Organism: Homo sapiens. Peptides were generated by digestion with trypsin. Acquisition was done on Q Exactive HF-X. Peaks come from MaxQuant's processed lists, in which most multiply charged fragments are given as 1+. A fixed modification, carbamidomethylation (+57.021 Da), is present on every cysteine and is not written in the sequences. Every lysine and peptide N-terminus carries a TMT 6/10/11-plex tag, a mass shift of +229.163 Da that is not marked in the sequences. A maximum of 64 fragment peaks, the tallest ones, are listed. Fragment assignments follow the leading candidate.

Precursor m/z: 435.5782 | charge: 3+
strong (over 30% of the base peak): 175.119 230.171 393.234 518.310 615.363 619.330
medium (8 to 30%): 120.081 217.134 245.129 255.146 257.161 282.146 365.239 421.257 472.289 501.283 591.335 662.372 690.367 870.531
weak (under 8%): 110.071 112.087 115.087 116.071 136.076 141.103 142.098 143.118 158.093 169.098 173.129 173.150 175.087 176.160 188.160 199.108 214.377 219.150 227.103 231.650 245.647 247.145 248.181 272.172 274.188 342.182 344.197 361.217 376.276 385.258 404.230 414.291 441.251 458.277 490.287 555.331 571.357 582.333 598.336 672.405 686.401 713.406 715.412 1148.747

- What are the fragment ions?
  175.12 is y1 +R, 274.19 is y2 +V, 421.26 is y3 +F, 518.31 is y4 +P, 615.36 is y5 +P, 686.40 is y6 +A, 393.23 is b1 +Y, 490.29 is b2 +P, 619.33 is b3 +E, 690.37 is b4 +A, 158.09 is y1-NH3, 257.16 is y2-NH3, 404.23 is y3-NH3, 501.28 is y4-NH3, 598.34 is y5-NH3, 365.24 is a1, 591.34 is a3, 662.37 is a4, 141.10 is internal AP-CO, 169.10 is internal AP, 199.11 is internal PE-CO, 217.13 is internal PF-CO, 219.15 is internal FV-CO, 227.10 is internal PE, 245.13 is internal PF, 247.15 is internal FV, 342.18 is internal PPF, 344.20 is internal PFV, 441.25 is internal PPFV, 112.09 is Imm-R-NH3, 120.08 is Imm-F, 136.08 is Imm-Y, 230.17 is cleaved tag

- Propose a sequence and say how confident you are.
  {"YPEAPPFVR": "99%"}

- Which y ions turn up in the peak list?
  y1, y2, y3, y4, y5 and y6.

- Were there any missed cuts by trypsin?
  None.

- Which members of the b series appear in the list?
  b1, b2, b3 and b4.

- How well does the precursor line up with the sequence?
  The calculated value is m/z 435.5782, and the resulting error is 0.0 ppm.